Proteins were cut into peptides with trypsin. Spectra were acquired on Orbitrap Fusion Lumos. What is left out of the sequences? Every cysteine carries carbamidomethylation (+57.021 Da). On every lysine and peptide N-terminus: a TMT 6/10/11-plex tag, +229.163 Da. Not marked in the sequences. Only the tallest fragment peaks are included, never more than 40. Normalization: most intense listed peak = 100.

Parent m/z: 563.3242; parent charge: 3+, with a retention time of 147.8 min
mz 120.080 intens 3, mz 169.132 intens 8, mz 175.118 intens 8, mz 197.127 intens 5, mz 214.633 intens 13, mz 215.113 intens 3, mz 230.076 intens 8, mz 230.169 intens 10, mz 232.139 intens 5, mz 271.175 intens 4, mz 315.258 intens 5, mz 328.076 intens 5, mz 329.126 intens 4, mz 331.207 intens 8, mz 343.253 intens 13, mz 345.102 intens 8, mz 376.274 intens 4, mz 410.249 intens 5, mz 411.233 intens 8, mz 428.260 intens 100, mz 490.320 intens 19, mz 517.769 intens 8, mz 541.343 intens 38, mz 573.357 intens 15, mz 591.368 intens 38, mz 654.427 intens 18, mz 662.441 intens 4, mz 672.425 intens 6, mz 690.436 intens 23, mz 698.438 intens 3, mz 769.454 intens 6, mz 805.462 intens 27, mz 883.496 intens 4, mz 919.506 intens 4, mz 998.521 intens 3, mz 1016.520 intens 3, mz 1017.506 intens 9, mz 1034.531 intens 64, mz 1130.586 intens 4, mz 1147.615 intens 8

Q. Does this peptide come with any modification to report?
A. None to report.

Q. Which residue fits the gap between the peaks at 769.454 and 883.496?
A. The spacing comes out at 114.042. That corresponds to asparagine (N), residue mass 114.043.

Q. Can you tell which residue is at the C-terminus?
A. R = arginine.

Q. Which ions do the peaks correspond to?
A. y4 (428.260), b7 (1034.531), b3 (591.368), y5 (541.343), b5 (805.462), b4 (690.436), b2 (490.320), y6 (654.427), b3-H2O (573.357), b1 (343.253), y4 2+ (214.633), whole tag (230.169), b7-NH3 (1017.506), DN internal (230.076), DND internal (345.102), b8 (1147.615), PV-CO internal (169.132), y3 (331.207), y1 (175.118), y4-NH3 (411.233), b4-H2O (672.425), y7 (769.454), y2 (232.139), PV internal (197.127), a1 (315.258), y4-H2O (410.249), y8 (883.496), b6 (919.506), b8-NH3 (1130.586), a4 (662.441), y5 2+ (271.175), y9 (998.521), b7-H2O (1016.520), immonium F (120.080), y2-NH3 (215.113)

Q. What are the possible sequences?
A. IFTVDNDLLPVGR (confidence 99%)

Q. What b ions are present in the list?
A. b1, b2, b3, b4, b5, b6, b7 and b8.